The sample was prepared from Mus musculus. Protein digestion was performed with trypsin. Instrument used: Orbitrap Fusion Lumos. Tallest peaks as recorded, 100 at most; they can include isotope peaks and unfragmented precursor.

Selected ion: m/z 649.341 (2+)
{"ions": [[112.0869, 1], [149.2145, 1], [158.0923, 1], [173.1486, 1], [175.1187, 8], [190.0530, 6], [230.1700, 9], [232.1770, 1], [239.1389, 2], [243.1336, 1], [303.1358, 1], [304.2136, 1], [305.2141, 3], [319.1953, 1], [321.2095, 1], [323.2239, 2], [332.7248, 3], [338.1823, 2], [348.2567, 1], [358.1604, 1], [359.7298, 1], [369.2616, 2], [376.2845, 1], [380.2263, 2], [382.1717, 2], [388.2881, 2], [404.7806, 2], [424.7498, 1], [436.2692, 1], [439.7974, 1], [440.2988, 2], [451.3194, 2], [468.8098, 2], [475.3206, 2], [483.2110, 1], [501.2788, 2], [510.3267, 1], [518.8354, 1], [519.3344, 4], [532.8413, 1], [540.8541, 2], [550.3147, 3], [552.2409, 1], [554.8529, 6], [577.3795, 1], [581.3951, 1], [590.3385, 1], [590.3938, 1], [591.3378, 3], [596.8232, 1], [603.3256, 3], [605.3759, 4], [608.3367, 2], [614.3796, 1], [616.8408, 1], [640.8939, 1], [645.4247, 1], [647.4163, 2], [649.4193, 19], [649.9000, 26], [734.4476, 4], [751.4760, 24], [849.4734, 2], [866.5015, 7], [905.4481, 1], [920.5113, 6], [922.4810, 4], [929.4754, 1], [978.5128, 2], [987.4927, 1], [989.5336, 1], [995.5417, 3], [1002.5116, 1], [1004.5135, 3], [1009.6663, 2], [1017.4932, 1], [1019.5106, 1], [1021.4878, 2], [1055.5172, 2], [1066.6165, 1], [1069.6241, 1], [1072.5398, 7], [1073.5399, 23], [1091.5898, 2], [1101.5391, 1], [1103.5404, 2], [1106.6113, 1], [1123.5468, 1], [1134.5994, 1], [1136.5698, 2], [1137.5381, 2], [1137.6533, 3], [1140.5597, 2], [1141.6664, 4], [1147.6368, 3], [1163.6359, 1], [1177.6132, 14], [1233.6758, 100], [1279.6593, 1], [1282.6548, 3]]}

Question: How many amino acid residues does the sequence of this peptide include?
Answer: A total of 8 residues.

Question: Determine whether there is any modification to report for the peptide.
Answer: Yes, list acetylation on the N-terminus, oxidation on M1 and a TMTpro tag on K7.

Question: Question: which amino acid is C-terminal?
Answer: R = arginine.

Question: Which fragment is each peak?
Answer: [(112.0869, "immonium R-NH3"), (158.0923, "y1-NH3"), (175.1187, "y1"), (190.0530, "b1"), (239.1389, "b2-CH4SO"), (303.1358, "b2"), (305.2141, "intact tag"), (424.7498, "y5-H2O 2+"), (483.2110, "b4-CH4SO"), (590.3938, "y2-NH3"), (647.4163, "y3-NH3"), (734.4476, "y4-NH3"), (751.4760, "y4"), (849.4734, "y5-NH3"), (866.5015, "y5"), (978.5128, "y6-NH3"), (995.5417, "y6")]

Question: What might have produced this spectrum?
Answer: (ac)-M(ox)IEDSGK(tmtpro)R
Match confidence: very strong, 99%
Other candidates: none